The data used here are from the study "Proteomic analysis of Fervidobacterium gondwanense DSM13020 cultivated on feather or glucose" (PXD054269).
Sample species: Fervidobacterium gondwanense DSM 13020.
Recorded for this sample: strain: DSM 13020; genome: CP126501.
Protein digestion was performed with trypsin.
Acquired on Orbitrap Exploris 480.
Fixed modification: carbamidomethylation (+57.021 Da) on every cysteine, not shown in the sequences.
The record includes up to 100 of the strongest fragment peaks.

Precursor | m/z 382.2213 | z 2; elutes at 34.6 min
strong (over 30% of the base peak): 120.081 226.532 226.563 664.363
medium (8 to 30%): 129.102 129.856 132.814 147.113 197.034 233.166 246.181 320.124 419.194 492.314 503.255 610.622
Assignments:
mz,ion
664.363,y6
120.081,imm(F)
320.124,internal GDF
419.194,b4
492.314,y4
246.181,y2
129.102,a2
147.113,y1
Top candidate: VGDFVVK
How sure: very high, 99%
PTMs: none | Molecular formula: C36H58N8O10 | Theoretical neutral mass: 762.4276 Da | Explained intensity: 47% | Protein: Pyruvate, phosphate dikinase (SAMN02745226_00613, A0A1M7S7Q3) | Residues: 490-496 | Taxon: Fervidobacterium gondwanense | Measured neutral mass: 762.428 Da | Order not fixed by the main ion series: G2-D3